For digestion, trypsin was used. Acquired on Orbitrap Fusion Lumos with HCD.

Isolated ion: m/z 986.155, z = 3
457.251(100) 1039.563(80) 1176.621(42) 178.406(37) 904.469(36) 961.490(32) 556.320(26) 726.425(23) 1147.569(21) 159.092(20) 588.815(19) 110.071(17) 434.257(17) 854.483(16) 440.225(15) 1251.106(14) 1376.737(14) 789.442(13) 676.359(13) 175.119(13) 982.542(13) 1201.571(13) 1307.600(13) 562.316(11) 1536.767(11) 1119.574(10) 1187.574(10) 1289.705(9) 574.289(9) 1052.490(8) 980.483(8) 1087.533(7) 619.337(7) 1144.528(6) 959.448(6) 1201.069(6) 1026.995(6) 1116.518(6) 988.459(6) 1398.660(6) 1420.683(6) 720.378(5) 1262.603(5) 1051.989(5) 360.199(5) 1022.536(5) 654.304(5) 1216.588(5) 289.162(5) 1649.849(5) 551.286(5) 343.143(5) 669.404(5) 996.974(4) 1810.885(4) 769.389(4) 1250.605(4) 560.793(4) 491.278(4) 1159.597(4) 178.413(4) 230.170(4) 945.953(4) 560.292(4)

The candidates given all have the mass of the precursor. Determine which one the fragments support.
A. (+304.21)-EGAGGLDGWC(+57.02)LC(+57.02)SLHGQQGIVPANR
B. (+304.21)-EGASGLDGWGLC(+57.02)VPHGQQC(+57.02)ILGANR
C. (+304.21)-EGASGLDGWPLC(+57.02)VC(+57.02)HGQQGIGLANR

Option A.

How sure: 99%
Annotation: immonium H at 110.071 | immonium W at 159.092 | y1+ at 175.119 | y2+ at 289.162 | y3+ at 360.199 | b1+ at 434.257 | y4-NH3+ at 440.225 | y4+ at 457.251 | b2+ at 491.278 | y5+ at 556.320 | b3+ at 562.316 | y11++ at 588.815 | b4+ at 619.337 | y6+ at 669.404 | b5+ at 676.359 | y7+ at 726.425 | b6+ at 789.442 | y8+ at 854.483 | b7+ at 904.469 | b15++ at 959.448 | b8+ at 961.490 | p-NH3+++ at 980.483 | y9+ at 982.542 | y10-NH3+ at 1022.536 | y18++ at 1026.995 | y10+ at 1039.563 | b17++ at 1051.989 | b17++ iso1 at 1052.490 | a9+ at 1119.574 | b19++ at 1144.528 | b9+ at 1147.569 | y11-NH3+ at 1159.597 | y11+ at 1176.621 | b20++ at 1201.069 | b20++ iso1 at 1201.571 | b21++ at 1250.605 | y12+ at 1289.705 | b10+ at 1307.600 | y13+ at 1376.737 | b11+ at 1420.683 | y14+ at 1536.767 | y15+ at 1649.849